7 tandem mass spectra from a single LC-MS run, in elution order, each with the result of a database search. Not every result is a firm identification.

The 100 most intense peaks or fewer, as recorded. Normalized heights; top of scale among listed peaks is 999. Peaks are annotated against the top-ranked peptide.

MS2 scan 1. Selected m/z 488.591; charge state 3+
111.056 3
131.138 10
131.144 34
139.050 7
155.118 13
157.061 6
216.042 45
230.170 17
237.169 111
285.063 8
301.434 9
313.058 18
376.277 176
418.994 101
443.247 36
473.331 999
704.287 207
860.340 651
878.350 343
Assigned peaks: 376.277 (y1+ +K(tmt)), 473.331 (y2+ +P), 237.169 (y2++), 704.287 (b4+), 878.350 (b6+ +SS), 443.247 (b3-H2O+), 860.340 (b6-H2O+), 216.042 (imm Y(ph)), 230.170 (cleaved tag), 131.138 (reporter ion), 131.144 (reporter ion)
Peptide candidates:
1) (tmt)-GSSY(ph)SSIPK(tmt) (0.95)

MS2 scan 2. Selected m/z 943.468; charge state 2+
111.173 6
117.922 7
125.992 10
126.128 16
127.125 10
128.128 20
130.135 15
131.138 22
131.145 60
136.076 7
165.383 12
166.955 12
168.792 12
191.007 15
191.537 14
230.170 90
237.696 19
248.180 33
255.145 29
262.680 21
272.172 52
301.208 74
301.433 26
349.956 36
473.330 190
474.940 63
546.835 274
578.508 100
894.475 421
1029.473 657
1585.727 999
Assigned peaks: 272.172 (y2+ +PR), 1029.473 (y8+), 1585.727 (y14+), 301.208 (b1+ +(tmt)-A), 255.145 (y2-NH3+), 894.475 (p-H3PO4++), 136.076 (imm Y), 230.170 (cleaved tag), 126.128 (reporter ion), 127.125 (reporter ion), 128.128 (reporter ion), 130.135 (reporter ion), 131.138 (reporter ion), 131.145 (reporter ion)
Peptide candidates:
1) (tmt)-APSASVDSSLY(ph)NLPR (0.60)

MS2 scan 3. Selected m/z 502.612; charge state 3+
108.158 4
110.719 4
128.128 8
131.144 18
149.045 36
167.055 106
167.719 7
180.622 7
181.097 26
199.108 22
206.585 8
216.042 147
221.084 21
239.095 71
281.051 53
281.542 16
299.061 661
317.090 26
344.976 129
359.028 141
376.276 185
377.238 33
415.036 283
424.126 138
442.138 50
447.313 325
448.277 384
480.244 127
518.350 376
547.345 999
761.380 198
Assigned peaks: 376.276 (y1+ +K(tmt)), 447.313 (y2+ +A), 518.350 (y3+ +A), 761.380 (y4+ +Y(ph)), 480.244 (y6++ +PT), 377.238 (b1+ +(tmt)-F), 448.277 (b2+ +A), 547.345 (b3+ +V), 181.097 (internal PT-H2O), 199.108 (internal PT), 424.126 (internal PTY(ph)-H2O), 442.138 (internal PTY(ph)), 216.042 (imm Y(ph)), 128.128 (reporter ion), 131.144 (reporter ion)
Peptide candidates:
1) (tmt)-FAVPTY(ph)AAK(tmt) (0.98)

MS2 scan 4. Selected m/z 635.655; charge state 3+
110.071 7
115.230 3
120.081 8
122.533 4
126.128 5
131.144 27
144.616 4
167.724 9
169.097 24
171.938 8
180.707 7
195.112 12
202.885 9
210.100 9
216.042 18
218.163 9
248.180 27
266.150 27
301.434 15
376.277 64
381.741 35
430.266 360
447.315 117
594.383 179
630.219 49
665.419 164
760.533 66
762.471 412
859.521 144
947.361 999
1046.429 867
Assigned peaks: 376.277 (y1+ +K(tmt)), 447.315 (y2+ +A), 594.383 (y3+ +F), 665.419 (y4+ +A), 762.471 (y5+ +P), 381.741 (y5++), 859.521 (y6+ +P), 430.266 (y6++), 947.361 (b5+), 1046.429 (b6+ +V), 169.097 (internal PA), 195.112 (internal PP), 266.150 (internal PPA), 120.081 (imm F), 216.042 (imm Y(ph)), 126.128 (reporter ion), 131.144 (reporter ion)
Peptide candidates:
1) (tmt)-EETY(ph)DVPPAFAK(tmt) (0.98)

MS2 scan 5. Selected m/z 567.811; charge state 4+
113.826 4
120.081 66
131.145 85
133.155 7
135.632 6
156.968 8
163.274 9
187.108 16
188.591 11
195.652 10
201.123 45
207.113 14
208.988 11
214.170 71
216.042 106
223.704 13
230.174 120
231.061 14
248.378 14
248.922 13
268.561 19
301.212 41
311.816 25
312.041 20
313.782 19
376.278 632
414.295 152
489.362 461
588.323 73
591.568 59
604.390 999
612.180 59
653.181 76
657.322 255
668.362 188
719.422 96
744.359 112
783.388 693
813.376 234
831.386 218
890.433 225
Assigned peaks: 376.278 (y1+ +K(tmt)), 489.362 (y2+ +L), 604.390 (y3+ +D), 719.422 (y8++), 301.212 (b1+ +(tmt)-A), 414.295 (b2+ +I), 657.322 (b3+ +Y(ph)), 744.359 (b4+ +S), 831.386 (b5+ +S), 668.362 (b7++ +FK(tmt)), 783.388 (b9++ +DD), 890.433 (b11++ +VD), 813.376 (b5-H2O+), 231.061 (internal DD), 588.323 (internal K(tmt)DD), 120.081 (imm F), 216.042 (imm Y(ph)), 230.174 (cleaved tag), 131.145 (reporter ion)
Peptide candidates:
1) (tmt)-AIY(ph)SSFK(tmt)DDVDLK(tmt) (0.99)

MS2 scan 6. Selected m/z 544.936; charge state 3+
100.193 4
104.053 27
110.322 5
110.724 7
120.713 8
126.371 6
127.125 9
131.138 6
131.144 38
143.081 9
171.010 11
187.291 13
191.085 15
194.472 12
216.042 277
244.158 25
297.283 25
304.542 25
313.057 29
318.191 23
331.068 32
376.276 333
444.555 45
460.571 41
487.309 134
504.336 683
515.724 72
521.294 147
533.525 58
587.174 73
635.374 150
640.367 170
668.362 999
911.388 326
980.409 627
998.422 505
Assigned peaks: 376.276 (y1+ +K(tmt)), 504.336 (y2+ +Q), 635.374 (y3+ +M), 318.191 (y3++), 521.294 (b3+ +(tmt)-FSG), 668.362 (b4+ +F), 911.388 (b5+ +Y(ph)), 998.422 (b6+ +S), 487.309 (y2-NH3+), 244.158 (y2-NH3++), 980.409 (b6-H2O+), 640.367 (a4+), 313.057 (internal Y(ph)S-H2O), 331.068 (internal Y(ph)S), 104.053 (imm M), 216.042 (imm Y(ph)), 127.125 (reporter ion), 131.138 (reporter ion), 131.144 (reporter ion)
Peptide candidates:
1) (tmt)-FSGFY(ph)SMQK(tmt) (0.99)

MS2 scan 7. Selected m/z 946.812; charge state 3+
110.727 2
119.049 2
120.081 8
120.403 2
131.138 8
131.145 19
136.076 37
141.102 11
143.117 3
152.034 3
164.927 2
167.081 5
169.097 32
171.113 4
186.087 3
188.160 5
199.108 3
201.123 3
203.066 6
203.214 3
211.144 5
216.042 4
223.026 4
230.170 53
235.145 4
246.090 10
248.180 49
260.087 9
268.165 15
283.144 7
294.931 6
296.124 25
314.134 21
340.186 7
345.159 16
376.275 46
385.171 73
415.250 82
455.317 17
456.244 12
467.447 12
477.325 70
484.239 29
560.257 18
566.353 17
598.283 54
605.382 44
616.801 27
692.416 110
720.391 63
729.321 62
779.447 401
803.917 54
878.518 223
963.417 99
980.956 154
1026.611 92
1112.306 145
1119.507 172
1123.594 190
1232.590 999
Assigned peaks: 376.275 (y1+ +K(tmt)), 477.325 (y2+ +T), 605.382 (y3+ +Q), 692.416 (y4+ +S), 779.447 (y5+ +S), 878.518 (y6+ +V), 1123.594 (y8+ +NM), 803.917 (y13++), 720.391 (b5+), 963.417 (b6+ +Y(ph)), 1119.507 (b8+ +VG), 1232.590 (b9+ +L), 143.117 (internal GL-CO), 171.113 (internal GL), 211.144 (internal LP), 246.090 (internal NM), 268.165 (internal GLP), 296.124 (internal PSE-H2O), 314.134 (internal PSE), 345.159 (internal VNM), 385.171 (internal PSEA), 484.239 (internal PSEAV), 598.283 (internal PSEAVN), 136.076 (imm Y), 216.042 (imm Y(ph)), 230.170 (cleaved tag), 131.138 (reporter ion), 131.145 (reporter ion)
Peptide candidates:
1) (tmt)-NYGGVY(ph)VGLPSEAVNMVSSQTK(tmt) (0.98)

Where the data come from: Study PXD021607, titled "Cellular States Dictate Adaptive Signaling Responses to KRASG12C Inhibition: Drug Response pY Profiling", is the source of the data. Organism(s): Homo sapiens. Proteins were subjected to digestion with trypsin. Instrument: Q Exactive.